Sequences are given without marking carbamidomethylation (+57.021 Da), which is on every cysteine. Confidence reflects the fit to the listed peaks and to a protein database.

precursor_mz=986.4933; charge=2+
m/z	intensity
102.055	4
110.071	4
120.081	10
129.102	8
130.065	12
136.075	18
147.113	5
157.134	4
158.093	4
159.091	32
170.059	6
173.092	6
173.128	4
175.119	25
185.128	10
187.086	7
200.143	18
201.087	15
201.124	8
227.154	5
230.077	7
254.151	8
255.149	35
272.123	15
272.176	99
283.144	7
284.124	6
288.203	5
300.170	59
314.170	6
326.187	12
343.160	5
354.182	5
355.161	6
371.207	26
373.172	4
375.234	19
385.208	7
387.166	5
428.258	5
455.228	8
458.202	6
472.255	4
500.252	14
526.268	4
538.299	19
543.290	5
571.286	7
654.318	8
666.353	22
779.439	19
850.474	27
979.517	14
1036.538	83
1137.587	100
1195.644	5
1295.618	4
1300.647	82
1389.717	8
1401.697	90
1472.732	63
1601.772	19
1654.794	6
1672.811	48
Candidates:
1) WLAEATYTGEALQYSLR (confidence 99%)
Mods: none
Formula: C90H134N22O28
Precursor mass error: -0.9 ppm
Share of listed intensity explained: 83%
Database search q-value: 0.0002
From protein: Collagen alpha-1(VI) chain (col6a1, A0AB32U3A8)
Neutral mass: 1970.972 Da
Stretches of unproven order: W1-L2
Peaks accounted for: 102.055 is imm E, 136.075 is imm Y, 157.134 is int. LA-28, 158.093 is y1-17, 159.091 is imm W, 173.092 is int. AT, 173.128 is int. SL-28, 175.119 is y1, 185.128 is int. LA, 201.087 is int. AE, 201.124 is int. SL, 272.123 is int. AEA, 272.176 is a2, 288.203 is y2, 300.170 is b2, 314.170 is int. LAE, 371.207 is b3, 373.172 is int. AEAT, 375.234 is y3, 385.208 is int. LAEA, 472.255 is a4, 500.252 is b4, 538.299 is y4, 543.290 is a5, 571.286 is b5, 654.318 is b6-18, 666.353 is y5, 779.439 is y6, 850.474 is y7, 979.517 is y8, 1036.538 is y9, 1137.587 is y10, 1300.647 is y11, 1401.697 is y12, 1472.732 is y13, 1601.772 is y14, 1654.794 is y15-18, 1672.811 is y15

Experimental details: The sample material stems from Danio rerio. Sample details: material: larval heads. Protease: trypsin. These spectra were measured on Q Exactive. Note that fragments of known charge are reported as if singly charged.